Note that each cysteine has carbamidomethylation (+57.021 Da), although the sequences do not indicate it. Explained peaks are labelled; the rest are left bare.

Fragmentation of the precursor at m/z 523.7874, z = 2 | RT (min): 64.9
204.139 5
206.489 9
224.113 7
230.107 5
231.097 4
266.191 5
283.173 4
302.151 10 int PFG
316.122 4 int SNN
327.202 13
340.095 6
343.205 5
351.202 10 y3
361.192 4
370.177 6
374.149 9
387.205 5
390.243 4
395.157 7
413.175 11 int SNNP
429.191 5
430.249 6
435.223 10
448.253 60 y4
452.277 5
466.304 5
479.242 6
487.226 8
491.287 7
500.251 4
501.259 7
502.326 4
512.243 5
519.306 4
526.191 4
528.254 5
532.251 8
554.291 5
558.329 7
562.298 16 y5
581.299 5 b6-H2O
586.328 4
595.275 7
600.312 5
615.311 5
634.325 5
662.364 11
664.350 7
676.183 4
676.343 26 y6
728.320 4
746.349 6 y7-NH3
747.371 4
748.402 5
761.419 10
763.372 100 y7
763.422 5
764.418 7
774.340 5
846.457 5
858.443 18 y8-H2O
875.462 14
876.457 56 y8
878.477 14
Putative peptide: GLLSNNPFGK
ID confidence: 0.99
Alternative assignments: none found
Mods: none
Monoisotopic mass: 1045.5556 Da
Precursor mass error: +4.4 ppm
Matched intensity: 50%
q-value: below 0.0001
Protein match: Uncharacterized FAD-binding protein C17H9.12c (SPAC17H9.12c, O13809)
Position in protein: 253-262
Organism: Schizosaccharomyces pombe
Measured neutral mass: 1045.560 Da

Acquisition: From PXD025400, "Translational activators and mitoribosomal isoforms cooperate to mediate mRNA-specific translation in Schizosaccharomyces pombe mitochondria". The sample material stems from Schizosaccharomyces pombe 927. Sample details: material: mitochondria; extract: anti-cMyc immunoprecipitate. Protein digestion was performed with trypsin. Tandem mass spectra were obtained on timsTOF Pro.